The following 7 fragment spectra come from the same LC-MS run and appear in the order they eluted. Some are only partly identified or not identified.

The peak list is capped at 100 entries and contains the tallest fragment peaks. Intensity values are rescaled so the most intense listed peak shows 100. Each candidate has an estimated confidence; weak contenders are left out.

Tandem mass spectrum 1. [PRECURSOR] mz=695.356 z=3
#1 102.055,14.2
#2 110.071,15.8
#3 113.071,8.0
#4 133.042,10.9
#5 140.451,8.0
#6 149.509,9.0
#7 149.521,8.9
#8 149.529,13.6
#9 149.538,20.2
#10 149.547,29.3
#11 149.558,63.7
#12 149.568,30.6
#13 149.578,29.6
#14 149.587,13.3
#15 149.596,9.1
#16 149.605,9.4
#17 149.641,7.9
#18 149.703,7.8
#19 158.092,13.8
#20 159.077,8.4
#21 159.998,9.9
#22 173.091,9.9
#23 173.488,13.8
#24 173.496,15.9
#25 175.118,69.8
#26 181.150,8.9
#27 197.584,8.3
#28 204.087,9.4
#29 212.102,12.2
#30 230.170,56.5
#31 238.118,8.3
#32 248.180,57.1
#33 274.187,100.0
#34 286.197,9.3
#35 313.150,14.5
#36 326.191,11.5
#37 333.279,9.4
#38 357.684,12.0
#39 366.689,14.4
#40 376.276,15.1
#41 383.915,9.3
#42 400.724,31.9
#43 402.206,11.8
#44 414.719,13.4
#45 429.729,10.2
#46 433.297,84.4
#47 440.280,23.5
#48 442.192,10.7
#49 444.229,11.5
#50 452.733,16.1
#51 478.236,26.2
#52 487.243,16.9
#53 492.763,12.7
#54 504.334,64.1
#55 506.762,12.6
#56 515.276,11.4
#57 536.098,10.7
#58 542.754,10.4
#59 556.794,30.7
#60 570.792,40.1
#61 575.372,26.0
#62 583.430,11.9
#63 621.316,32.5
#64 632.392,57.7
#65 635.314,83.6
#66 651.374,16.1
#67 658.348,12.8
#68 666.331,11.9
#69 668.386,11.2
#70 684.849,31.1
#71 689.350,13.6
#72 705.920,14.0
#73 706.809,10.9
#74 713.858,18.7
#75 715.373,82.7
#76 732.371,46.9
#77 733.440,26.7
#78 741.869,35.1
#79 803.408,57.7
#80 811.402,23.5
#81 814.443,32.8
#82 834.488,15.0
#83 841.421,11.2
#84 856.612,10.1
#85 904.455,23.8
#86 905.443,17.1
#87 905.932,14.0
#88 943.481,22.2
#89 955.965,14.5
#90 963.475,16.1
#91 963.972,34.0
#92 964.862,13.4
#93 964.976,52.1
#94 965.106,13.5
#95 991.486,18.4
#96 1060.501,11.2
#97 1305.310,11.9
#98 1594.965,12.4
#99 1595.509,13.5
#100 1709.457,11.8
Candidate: [TMT6plex]-ARPNC[Carbamidomethyl]PSQEVGGPTEVR isolated at M+1
Assignment confidence: confident
Ion assignments:
  102.06 imm E
  133.04 imm C(cam)
  158.09 y1-NH3
  175.12 y1
  212.10 int GGP
  230.17 tag ion
  274.19 y2
  313.15 int PSQ
  326.19 b4-NH3^2
  414.72 b5^2
  440.28 b2-NH3
  442.19 int PSQE
  506.76 b7^2
  570.79 b8^2
  635.31 b9^2
  651.37 b4-NH3
  658.35 y6
  684.85 b10^2
  689.35 precursor-NH3^3
  715.37 y7
  741.87 b12^2
  811.40 b5-NH3
  814.44 y8
  905.44 b15^2
  943.48 y9

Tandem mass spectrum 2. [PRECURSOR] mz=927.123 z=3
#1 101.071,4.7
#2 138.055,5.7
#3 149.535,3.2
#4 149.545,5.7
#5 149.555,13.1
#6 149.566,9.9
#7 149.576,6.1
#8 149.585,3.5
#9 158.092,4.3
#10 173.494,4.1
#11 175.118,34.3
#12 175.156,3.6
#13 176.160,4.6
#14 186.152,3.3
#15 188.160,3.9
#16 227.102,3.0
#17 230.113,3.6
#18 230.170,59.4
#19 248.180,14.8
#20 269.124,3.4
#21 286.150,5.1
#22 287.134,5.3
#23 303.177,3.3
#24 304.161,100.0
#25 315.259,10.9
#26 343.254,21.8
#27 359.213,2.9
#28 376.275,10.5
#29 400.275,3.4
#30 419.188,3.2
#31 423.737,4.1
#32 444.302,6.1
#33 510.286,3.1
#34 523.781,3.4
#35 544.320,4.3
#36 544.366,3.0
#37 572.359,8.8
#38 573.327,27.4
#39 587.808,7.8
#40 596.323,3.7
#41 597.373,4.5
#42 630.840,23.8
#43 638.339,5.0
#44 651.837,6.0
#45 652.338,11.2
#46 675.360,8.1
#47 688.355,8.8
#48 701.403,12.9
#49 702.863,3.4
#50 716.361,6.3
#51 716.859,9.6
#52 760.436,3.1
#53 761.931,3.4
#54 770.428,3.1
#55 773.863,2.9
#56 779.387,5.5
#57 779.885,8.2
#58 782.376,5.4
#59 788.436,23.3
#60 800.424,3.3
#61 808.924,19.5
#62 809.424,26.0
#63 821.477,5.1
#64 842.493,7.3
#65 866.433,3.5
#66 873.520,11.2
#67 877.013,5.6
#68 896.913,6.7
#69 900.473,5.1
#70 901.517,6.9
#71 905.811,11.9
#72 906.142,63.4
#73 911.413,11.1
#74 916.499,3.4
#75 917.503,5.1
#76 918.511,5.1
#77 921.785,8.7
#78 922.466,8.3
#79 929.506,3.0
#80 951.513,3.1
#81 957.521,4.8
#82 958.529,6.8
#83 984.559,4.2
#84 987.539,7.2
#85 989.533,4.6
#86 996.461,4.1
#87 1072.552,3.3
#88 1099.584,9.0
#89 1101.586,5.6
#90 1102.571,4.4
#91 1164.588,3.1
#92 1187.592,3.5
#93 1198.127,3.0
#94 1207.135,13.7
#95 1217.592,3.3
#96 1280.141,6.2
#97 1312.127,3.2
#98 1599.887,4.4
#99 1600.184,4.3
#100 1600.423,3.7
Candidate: [TMT6plex]-EREMVATQQEMNDAQLMLQQR isolated at M+1
Assignment confidence: possible
Other possibilities: [TMT6plex]-EREMVATQQEMN[Deamidated]DAQLMLQQR - possible
Ion assignments for the first candidate:
  101.07 imm Q
  158.09 y1-NH3
  175.12 y1
  230.17 tag ion
  286.15 y2-NH3
  303.18 y2
  359.21 b1
  523.78 b7^2
  544.32 y4
  587.81 b8^2
  651.84 b9^2
  652.34 b9^2 isotope
  675.36 y5
  716.36 b10^2
  716.86 b10^2 isotope
  788.44 y6
  916.50 y7
  917.50 y7 isotope
  918.51 y7 2nd isotope
  987.54 y8
  1102.57 y9

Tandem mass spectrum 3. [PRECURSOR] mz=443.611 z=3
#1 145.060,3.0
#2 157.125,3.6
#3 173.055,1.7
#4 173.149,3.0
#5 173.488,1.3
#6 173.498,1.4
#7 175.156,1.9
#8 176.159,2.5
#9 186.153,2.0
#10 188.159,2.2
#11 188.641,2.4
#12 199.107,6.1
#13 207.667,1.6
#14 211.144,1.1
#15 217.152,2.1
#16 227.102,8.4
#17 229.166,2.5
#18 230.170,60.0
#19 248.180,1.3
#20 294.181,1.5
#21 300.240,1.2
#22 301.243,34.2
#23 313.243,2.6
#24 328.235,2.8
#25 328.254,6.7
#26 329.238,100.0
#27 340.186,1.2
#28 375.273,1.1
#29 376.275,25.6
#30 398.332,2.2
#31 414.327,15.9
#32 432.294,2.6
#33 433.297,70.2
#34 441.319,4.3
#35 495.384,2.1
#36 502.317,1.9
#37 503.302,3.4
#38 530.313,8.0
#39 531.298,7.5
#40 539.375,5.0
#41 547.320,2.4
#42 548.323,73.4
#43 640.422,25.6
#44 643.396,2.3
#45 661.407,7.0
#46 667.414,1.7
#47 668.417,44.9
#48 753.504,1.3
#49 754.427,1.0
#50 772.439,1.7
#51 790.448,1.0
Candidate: [TMT6plex]-VIPELN[Deamidated]GK[TMT6plex]
Assignment confidence: confident
Ion assignments:
  145.06 int N[Deamidated]G-CO
  173.06 int N[Deamidated]G
  188.64 y1^2
  199.11 int PE-CO
  211.14 int IP
  217.15 y2^2
  227.10 int PE
  230.17 tag ion
  301.24 a1
  329.24 b1
  340.19 int IPE
  376.28 y1
  414.33 a2
  433.30 y2
  530.31 y3-H2O
  531.30 y3-NH3
  539.38 b3
  548.32 y3
  640.42 a4
  643.40 y4-H2O
  661.41 y4
  668.42 b4
  772.44 y5-H2O
  790.45 y5

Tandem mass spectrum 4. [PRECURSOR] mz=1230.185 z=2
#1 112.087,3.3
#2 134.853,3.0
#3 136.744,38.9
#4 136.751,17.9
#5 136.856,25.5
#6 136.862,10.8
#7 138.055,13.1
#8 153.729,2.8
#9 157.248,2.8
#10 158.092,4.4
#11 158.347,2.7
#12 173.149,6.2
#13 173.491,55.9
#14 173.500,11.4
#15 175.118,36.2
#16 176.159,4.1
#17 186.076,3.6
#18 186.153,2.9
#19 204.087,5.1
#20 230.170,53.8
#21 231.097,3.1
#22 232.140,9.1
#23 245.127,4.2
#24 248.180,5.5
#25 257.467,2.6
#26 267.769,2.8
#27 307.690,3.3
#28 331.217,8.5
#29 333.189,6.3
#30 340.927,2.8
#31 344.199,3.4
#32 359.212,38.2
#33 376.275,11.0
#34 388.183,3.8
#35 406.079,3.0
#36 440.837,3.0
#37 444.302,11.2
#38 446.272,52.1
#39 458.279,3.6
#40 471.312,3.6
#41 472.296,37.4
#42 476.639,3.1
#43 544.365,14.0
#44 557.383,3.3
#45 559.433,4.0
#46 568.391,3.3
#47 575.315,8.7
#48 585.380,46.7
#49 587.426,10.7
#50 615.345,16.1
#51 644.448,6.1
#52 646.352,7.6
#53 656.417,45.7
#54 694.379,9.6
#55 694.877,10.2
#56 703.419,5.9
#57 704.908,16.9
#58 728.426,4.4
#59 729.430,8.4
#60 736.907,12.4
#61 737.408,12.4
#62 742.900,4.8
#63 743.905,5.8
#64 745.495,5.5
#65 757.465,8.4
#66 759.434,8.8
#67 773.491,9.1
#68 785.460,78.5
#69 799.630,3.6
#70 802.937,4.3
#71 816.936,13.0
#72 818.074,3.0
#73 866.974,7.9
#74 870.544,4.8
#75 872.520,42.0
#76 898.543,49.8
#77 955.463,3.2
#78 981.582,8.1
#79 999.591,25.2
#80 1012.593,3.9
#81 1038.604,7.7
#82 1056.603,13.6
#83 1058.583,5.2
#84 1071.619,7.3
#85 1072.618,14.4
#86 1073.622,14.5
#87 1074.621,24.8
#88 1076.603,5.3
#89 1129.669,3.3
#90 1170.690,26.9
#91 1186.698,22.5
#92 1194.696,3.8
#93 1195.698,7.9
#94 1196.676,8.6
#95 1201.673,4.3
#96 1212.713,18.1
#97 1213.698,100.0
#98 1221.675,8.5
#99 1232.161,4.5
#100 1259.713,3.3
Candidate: [TMT6plex]-K[TMT6plex]GEVQEEEPFVLPLTER isolated at M+1
Assignment confidence: likely
Ion assignments:
  112.09 imm R-NH3
  158.09 y1-NH3
  175.12 y1
  230.17 tag ion
  388.18 y3-NH3
  559.43 a1
  587.43 b1
  615.35 y5
  644.45 b2
  694.38 b8^2
  694.88 b8^2 isotope
  728.43 y6
  729.43 y6 isotope
  742.90 b9^2
  745.50 a3
  773.49 b3
  1071.62 y9
  1072.62 y9 isotope
  1073.62 y9 2nd isotope
  1129.67 b6

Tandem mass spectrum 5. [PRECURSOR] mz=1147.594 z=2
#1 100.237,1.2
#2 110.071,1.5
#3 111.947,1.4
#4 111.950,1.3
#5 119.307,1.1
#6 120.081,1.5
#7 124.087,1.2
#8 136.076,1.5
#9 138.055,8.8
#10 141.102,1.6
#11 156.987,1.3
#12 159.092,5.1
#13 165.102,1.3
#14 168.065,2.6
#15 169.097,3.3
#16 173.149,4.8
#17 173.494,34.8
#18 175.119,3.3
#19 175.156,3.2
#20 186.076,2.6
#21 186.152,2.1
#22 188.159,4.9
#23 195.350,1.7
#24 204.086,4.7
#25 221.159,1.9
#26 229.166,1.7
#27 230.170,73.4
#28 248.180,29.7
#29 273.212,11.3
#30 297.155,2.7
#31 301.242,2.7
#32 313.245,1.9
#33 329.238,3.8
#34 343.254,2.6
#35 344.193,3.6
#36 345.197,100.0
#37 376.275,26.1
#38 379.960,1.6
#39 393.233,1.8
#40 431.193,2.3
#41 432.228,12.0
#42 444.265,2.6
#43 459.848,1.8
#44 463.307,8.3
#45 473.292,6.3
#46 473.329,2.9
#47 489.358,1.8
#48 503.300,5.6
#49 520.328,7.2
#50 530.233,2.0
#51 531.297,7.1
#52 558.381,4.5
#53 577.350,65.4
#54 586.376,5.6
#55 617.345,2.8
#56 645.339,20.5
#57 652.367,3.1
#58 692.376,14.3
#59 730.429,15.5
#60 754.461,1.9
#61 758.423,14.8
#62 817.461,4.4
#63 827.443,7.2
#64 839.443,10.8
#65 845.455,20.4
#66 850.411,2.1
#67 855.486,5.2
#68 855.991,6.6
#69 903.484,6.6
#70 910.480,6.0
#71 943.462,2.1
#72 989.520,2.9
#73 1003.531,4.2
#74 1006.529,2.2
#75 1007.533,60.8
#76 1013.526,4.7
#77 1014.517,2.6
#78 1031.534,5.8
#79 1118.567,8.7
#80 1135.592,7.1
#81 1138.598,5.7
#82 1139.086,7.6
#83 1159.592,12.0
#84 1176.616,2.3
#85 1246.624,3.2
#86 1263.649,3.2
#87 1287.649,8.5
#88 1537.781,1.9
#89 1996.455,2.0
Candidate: [TMT6plex]-N[Deamidated]SVNLSWQQPAFDGGSK[TMT6plex]
Assignment confidence: confident
Ion assignments:
  120.08 imm F
  141.10 int PA-CO
  159.09 imm W
  169.10 int PA
  230.17 tag ion
  297.16 int QPA
  345.20 b1
  376.28 y1
  431.19 int PAFD
  432.23 b2
  463.31 y2
  503.30 a3
  520.33 y3
  530.23 int SWQQ
  531.30 b3
  577.35 y4
  617.35 a4
  645.34 b4
  692.38 y5
  730.43 a5
  758.42 b5
  817.46 a6
  827.44 b6-H2O
  839.44 y6
  845.46 b6
  910.48 y7
  989.52 y8-H2O
  1007.53 y8
  1013.53 b7-H2O
  1031.53 b7
  1118.57 y9-NH3
  1135.59 y9
  1139.09 precursor-NH3^2
  1159.59 b8
  1246.62 y10-NH3
  1263.65 y10
  1287.65 b9

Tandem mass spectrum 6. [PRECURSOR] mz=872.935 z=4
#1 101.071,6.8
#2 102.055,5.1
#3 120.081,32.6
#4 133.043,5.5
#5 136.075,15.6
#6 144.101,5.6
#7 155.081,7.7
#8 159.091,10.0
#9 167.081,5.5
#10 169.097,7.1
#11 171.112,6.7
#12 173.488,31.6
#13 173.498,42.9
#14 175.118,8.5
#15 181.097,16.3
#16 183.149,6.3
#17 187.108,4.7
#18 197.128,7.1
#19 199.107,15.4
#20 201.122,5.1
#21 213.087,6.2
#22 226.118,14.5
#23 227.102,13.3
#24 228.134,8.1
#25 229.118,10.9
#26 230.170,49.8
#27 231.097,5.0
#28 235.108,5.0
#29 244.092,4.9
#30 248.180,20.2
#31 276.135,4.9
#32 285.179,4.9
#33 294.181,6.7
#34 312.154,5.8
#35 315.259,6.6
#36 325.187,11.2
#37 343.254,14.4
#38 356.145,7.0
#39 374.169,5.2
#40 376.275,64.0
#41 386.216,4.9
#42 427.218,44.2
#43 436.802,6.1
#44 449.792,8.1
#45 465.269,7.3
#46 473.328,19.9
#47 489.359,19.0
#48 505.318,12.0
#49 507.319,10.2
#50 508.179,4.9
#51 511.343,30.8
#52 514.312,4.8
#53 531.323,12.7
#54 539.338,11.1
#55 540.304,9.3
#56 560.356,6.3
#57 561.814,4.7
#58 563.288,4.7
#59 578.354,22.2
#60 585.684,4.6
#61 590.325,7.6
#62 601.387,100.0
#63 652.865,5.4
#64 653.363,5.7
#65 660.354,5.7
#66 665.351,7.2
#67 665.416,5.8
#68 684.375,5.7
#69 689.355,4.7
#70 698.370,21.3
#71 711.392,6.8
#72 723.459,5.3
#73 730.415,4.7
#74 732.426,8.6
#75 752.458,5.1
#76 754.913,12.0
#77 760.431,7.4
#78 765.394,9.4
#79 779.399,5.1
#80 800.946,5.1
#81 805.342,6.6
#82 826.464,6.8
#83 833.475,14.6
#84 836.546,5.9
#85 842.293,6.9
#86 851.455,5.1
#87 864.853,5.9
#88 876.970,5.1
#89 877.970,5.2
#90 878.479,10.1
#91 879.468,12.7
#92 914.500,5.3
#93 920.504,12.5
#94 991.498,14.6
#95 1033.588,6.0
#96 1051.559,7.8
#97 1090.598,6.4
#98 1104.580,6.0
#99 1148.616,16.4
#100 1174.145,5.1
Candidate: [TMT6plex]-LPAPGSNGNLEDMDPEFQQLLAC[Carbamidomethyl]GLGTSVAR isolated at M+2
Assignment confidence: possible
Other possibilities: [TMT6plex]-LPAPGSN[Deamidated]GNLEDMDPEFQQLLAC[Carbamidomethyl]GLGTSVAR isolated at M+1 - unlikely; [TMT6plex]-LPAPGSNGN[Deamidated]LEDMDPEFQQLLAC[Carbamidomethyl]GLGTSVAR isolated at M+1 - unlikely
Ion assignments for the first candidate:
  101.07 imm Q
  102.06 imm E
  120.08 imm F
  133.04 imm C(cam)
  175.12 y1
  230.17 tag ion
  315.26 a1
  343.25 b1
  511.34 b3
  590.33 y6
  665.42 b5
  760.43 y8
  991.50 y10
  1104.58 y11

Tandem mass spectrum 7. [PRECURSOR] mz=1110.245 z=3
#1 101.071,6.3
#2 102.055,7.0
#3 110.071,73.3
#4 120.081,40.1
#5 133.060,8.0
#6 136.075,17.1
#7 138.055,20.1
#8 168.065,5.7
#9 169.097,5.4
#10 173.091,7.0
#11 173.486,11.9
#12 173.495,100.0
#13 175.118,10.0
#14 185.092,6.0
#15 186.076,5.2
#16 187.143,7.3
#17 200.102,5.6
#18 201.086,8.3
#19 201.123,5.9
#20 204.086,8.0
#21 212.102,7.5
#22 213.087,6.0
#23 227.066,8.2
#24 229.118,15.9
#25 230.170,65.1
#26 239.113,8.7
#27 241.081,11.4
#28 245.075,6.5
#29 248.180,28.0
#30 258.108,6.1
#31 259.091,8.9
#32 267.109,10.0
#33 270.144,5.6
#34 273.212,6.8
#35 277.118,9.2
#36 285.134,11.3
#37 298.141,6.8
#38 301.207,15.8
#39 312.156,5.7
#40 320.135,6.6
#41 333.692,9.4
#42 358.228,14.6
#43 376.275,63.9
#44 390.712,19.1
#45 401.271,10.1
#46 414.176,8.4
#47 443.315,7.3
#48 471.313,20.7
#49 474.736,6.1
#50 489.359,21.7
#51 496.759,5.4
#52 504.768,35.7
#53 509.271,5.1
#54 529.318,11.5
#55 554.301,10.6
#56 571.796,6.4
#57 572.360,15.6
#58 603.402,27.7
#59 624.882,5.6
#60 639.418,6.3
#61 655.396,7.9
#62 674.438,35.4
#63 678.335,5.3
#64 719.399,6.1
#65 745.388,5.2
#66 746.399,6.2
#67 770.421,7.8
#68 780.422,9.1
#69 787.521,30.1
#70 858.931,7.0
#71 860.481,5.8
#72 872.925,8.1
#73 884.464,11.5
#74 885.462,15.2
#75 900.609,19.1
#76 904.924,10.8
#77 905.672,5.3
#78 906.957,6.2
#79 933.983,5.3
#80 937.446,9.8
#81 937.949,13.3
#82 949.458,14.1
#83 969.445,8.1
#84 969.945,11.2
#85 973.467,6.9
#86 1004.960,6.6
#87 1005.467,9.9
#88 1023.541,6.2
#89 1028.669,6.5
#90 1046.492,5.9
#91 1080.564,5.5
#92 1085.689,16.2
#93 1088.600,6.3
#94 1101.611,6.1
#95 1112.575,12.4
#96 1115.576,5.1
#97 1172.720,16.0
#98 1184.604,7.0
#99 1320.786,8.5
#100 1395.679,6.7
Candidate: [TMT6plex]-AGLTM[Oxidation]N[Deamidated]DIDAFEFHEAFSGQILANLK[TMT6plex] isolated at M+1
Assignment confidence: probable
Ion assignments:
  101.07 imm Q
  102.06 imm E
  110.07 imm H
  120.08 imm F
  230.17 tag ion
  273.21 a1
  301.21 b1
  358.23 b2
  376.28 y1
  414.18 int EFH
  443.32 a3
  471.31 b3
  489.36 y2
  572.36 b4
  603.40 y3
  655.40 b5-CH4SO
  674.44 y4
  719.40 b5
  770.42 b6-CH4SO
  787.52 y5
  900.61 y6
  904.92 b14^2
  949.46 b7
  969.45 b15^2
  969.95 b15^2 isotope
  1004.96 b16^2
  1005.47 b16^2 isotope
  1028.67 y7
  1085.69 y8
  1172.72 y9
  1184.60 b10-CH4SO
  1395.68 b11

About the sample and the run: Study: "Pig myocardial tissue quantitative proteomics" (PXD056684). This one is from Sus scrofa domesticus. Recorded for this sample: strain: Large White; material: myocardial tissue. Digest: trypsin. Recorded with HCD fragmentation (instrument: Orbitrap Fusion).